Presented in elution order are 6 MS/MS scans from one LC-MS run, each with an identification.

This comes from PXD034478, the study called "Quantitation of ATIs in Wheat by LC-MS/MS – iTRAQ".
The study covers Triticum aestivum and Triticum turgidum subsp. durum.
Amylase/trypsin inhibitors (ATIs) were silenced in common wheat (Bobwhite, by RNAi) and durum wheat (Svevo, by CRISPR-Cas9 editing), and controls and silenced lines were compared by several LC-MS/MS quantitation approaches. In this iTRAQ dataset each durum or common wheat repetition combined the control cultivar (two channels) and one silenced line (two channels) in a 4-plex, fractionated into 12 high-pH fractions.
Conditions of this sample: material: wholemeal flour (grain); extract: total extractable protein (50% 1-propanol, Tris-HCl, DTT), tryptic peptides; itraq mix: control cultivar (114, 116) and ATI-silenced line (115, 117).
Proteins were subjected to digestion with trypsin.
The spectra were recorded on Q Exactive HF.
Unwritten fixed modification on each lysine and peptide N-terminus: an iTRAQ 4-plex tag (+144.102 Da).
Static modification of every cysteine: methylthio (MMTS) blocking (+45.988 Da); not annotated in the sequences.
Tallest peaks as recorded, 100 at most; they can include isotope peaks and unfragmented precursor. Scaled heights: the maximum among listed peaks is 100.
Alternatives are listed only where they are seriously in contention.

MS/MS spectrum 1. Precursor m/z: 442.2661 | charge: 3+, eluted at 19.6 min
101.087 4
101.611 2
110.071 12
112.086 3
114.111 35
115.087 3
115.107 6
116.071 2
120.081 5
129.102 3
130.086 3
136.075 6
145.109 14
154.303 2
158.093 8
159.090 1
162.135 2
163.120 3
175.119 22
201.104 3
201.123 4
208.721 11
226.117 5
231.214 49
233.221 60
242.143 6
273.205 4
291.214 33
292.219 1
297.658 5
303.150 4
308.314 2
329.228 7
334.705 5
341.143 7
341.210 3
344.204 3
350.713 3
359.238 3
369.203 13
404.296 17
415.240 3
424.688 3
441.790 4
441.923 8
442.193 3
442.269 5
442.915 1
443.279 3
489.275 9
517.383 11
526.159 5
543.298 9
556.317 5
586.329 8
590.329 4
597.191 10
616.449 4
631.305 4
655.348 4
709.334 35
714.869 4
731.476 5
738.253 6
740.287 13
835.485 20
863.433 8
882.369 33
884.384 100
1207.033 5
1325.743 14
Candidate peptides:
#1 SHPQDVLLK | secure
Annotation: 709.334 b5, 114.111 reporter ion, 291.214 y1, 404.296 y2, 145.109 whole tag, 369.203 b2, 110.071 imm(H), 517.383 y3, 341.143 internal-PQD, 115.107 reporter ion, 731.476 y5, 297.658 b4 2+, 273.205 y1-H2O, 616.449 y4, 292.219 y1 M+1

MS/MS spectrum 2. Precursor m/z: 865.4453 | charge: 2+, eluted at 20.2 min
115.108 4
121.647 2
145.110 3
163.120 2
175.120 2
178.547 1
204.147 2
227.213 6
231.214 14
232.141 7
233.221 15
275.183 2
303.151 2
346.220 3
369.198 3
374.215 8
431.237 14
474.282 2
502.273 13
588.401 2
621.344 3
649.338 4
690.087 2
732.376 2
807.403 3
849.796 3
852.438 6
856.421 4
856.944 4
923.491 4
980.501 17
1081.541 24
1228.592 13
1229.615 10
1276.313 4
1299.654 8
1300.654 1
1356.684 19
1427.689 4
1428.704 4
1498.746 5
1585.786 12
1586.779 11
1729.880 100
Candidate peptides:
#1 SAAGAFTGAGGQLQHGR | secure
Annotation: 1729.880 parent, 1081.541 y11, 1356.684 y14, 980.501 y10, 431.237 b4, 502.273 b5, 1228.592 y12, 1299.654 y13, 374.215 b3, 232.141 b1, 852.438 y8, 1498.746 b15, 923.491 y9, 649.338 b6, 1428.704 y15 M+1, 115.108 reporter ion, 856.944 parent-NH3 2+, 1427.689 y15, 369.198 y3, 145.110 whole tag, 807.403 b8, 621.344 a6, 346.220 a3, 474.282 a5, 732.376 b7-H2O, 204.147 a1, 275.183 a2, 175.120 y1, 1300.654 y13 M+1

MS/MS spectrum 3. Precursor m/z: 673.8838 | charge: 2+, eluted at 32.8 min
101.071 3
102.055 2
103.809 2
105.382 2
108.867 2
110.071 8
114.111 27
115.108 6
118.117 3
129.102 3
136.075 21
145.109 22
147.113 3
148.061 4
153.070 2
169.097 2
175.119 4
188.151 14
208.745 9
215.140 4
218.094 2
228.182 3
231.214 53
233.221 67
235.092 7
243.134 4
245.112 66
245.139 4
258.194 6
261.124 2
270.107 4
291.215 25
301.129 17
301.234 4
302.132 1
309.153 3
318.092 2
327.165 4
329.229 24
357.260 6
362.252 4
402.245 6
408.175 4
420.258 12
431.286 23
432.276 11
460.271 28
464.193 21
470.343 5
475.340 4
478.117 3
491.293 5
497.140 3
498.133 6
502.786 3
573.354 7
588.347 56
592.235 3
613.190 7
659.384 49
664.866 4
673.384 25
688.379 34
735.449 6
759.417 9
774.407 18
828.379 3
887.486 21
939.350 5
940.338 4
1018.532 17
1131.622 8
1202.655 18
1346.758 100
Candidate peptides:
#1 ALMLDAPAEK | secure
Annotation: 1346.758 parent, 588.347 y4, 659.384 y5, 688.379 b5, 460.271 b3, 114.111 reporter ion, 291.215 y1, 329.229 b2, 145.109 whole tag, 887.486 y7, 774.407 y6, 1018.532 y8, 188.151 a1, 420.258 y2, 432.276 a3, 759.417 b6, 1131.622 y9, 573.354 b4, 115.108 reporter ion, 402.245 y2-H2O, 491.293 y3, 301.234 a2, 102.055 imm(E)

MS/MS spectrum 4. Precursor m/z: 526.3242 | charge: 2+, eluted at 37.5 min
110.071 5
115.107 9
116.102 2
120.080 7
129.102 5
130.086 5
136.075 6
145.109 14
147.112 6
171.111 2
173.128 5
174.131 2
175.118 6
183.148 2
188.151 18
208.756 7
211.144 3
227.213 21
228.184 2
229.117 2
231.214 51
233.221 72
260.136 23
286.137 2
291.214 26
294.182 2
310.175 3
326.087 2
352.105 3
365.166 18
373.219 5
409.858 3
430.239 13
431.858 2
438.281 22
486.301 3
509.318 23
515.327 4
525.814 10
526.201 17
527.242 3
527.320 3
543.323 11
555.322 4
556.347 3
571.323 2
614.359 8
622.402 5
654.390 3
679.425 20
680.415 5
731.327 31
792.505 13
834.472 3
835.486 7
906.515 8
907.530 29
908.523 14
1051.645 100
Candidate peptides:
#1 DLGLAFK | secure
Annotation: 291.214 y1, 260.136 b1, 509.318 y3, 438.281 y2, 679.425 y5, 145.109 whole tag, 430.239 b3, 792.505 y6, 543.323 b4, 115.107 reporter ion, 614.359 b5, 120.080 imm(F), 373.219 b2, 622.402 y4, 515.327 a4, 116.102 reporter ion

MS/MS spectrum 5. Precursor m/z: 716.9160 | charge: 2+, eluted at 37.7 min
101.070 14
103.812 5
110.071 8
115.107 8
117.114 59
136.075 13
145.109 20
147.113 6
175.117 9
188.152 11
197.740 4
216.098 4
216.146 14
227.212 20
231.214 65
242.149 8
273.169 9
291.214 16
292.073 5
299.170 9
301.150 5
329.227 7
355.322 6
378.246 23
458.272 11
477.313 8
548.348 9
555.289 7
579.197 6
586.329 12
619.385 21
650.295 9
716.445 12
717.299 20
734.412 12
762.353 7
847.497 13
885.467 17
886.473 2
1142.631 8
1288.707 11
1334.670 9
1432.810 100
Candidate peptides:
#1 ALEQLDAAVSK | secure
Annotation: 1432.810 parent, 117.114 reporter ion, 378.246 y2, 619.385 y5, 145.109 whole tag, 885.467 b7, 291.214 y1, 101.070 imm(Q), 216.146 b1, 847.497 y7, 734.412 y6, 586.329 b4, 188.152 a1, 458.272 b3, 548.348 y4, 1142.631 b10, 242.149 internal-AAV, 115.107 reporter ion, 477.313 y3, 329.227 b2, 886.473 b7 M+1

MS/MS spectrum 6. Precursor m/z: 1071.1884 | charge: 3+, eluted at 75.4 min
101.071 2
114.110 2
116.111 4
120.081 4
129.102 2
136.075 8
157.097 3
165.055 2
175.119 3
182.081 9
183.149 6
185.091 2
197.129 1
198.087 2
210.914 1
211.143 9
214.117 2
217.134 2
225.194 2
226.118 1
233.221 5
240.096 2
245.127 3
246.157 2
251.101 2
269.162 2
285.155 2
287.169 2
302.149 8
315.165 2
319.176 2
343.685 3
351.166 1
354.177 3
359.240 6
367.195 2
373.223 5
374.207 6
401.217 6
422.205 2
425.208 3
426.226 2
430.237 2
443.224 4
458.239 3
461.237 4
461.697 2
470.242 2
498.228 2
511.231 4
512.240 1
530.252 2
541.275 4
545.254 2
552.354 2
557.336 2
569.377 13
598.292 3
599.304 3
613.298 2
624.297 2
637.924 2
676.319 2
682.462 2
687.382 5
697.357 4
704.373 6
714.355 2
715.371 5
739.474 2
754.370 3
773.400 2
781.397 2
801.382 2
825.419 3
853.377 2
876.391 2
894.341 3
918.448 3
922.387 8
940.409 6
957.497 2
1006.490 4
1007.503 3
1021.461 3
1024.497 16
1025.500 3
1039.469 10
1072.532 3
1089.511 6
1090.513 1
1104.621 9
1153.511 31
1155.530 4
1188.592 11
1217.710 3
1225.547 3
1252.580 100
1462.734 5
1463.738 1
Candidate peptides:
#1 TLPTM[+15.9949]CSVNVPLYSSTTSVPFGVGTGVGAY | probable
Annotation: 1252.580 b10, 1153.511 b9, 1024.497 y11, 1039.469 b8, 182.081 y1, 211.143 internal-LP, 922.387 b7-H2O, 136.075 imm(Y), 302.149 internal-PFG, 704.373 b5, 1089.511 b9-CH4SO, 940.409 b7, 183.149 internal-LP-CO, 359.240 b2, 401.217 internal-VPFG, 374.207 internal-PLY, 1462.734 b12, 116.111 reporter ion, 1006.490 y11-H2O, 461.237 internal-PLYS, 120.081 imm(F), 1025.500 y11 M+1, 245.127 internal-PF, 458.239 internal-PFGVG, 1021.461 b8-H2O, 157.097 internal-GV, 1007.503 y11-H2O M+1, 217.134 internal-PF-CO, 853.377 b6, 315.165 internal-GVGT, 114.110 reporter ion, 214.117 internal-VN, 557.336 b4, 624.297 y7, 285.155 internal-GVGA, 129.102 internal-GV-CO, 246.157 b1, 251.101 internal-YS, 197.129 internal-VP, 1463.738 b12 M+1, 1090.513 b9-CH4SO M+1